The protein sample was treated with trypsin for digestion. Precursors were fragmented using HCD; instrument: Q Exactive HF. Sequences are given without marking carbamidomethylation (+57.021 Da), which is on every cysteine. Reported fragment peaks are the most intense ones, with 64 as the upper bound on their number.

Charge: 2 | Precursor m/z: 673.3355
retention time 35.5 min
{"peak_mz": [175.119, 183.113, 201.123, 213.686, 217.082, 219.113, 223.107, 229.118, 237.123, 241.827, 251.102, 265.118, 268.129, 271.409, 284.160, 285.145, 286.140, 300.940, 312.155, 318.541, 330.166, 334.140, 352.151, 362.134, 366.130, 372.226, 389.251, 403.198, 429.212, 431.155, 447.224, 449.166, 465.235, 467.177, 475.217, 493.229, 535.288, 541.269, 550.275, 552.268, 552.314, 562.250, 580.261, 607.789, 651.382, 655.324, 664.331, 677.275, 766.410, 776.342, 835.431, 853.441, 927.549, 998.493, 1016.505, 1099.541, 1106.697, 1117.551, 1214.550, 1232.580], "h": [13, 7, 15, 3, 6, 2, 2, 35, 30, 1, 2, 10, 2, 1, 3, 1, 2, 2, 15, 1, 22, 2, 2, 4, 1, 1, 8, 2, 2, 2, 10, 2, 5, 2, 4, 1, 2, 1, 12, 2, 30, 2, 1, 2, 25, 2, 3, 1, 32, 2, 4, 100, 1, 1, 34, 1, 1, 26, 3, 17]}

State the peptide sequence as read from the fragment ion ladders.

A precursor at m/z 673.3355 with charge 2+ means a neutral mass of 1344.656 Da.

Beginning at water plus a proton (19.018), read the y ions from the C-terminus:
y1 175.119: +156.101 = R
y 389.251: +214.132 = maybe L/I + T; order not shown
y 552.314: +163.063 = Y
y 651.382: +99.068 = V
y 766.410: +115.028 = D
y 853.441: +87.031 = S
y 1016.505: +163.064 = Y
y 1117.551: +101.046 = T
y 1232.580: +115.029 = D
MH+ exceeds the last y ion by 113.08, corresponding to L/I

b series, N-terminal residue first, counted from a proton (1.007):
b2 229.118: +228.111 = maybe D + L/I, or E + V, or M + P; order not shown
b3 330.166: +101.048 = T
b4 493.229: +163.063 = Y
b5 580.261: +87.032 = S

From these steps alone: LDTYSDVY[gap 214.132]R. L stands for leucine or isoleucine, which have the same mass.

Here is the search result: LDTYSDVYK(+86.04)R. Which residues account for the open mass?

214.132: K(+86.04), 214.132 by calculation
Its calculated mass is 1344.656 Da, and the precursor gives 1344.656.

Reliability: 0.90
Fragment ions:
175.119 y1
201.123 a2
217.082 int DT
223.107 int YS-CO
229.118 b2
237.123 int TY-CO
251.102 int YS
265.118 int TY
312.155 b3-H2O
330.166 b3
334.140 int TYS-H2O
352.151 int TYS
366.130 int YSD
372.226 y2-NH3
389.251 y2
465.235 a4
467.177 int DTYS
475.217 b4-H2O
493.229 b4
535.288 y3-NH3
550.275 y8-H2O++
552.268 a5
552.314 y3
562.250 b5-H2O
580.261 b5
607.789 y9-H2O++
651.382 y4
664.331 prec-H2O++
677.275 b6-H2O
766.410 y5
776.342 b7-H2O
835.431 y6-H2O
853.441 y6
998.493 y7-H2O
1016.505 y7
1099.541 y8-H2O
1117.551 y8
1232.580 y9